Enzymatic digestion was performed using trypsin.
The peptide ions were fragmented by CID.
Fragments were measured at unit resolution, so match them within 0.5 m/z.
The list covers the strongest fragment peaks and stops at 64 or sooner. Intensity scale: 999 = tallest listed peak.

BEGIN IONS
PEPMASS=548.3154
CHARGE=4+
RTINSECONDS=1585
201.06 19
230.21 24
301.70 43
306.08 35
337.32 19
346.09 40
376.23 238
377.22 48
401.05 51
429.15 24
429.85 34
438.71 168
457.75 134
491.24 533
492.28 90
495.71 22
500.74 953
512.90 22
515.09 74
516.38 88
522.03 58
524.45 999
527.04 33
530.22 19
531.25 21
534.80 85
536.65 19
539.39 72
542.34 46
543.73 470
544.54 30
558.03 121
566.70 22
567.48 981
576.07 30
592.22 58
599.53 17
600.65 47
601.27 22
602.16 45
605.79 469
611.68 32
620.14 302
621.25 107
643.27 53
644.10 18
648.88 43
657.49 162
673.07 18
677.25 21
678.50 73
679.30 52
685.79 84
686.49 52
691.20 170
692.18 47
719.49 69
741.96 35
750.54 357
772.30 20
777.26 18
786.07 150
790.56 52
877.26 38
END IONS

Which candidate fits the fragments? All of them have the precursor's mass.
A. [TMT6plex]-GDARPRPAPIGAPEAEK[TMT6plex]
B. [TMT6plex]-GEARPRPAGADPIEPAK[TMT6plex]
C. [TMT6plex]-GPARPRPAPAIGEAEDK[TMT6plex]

Candidate C, [TMT6plex]-GPARPRPAPAIGEAEDK[TMT6plex].

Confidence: 99%
Peak labels: b14(3+) 524.45; b15(3+) 567.48; b13(3+) 500.74; y2 491.24; p-H2O(4+) 543.73; b16(3+) 605.79; b13(2+) 750.54; y3 620.14; y1 376.23; y4 691.20; b11(3+) 438.71; b11(2+) 657.49; b14(2+) 786.07; b12(3+) 457.75; y3 13C 621.25; y2 13C 492.28; b12(2+) 685.79; y13(2+) 790.56; y1 13C 377.22; y4 13C 692.18; y6 877.26; y8(2+) 531.25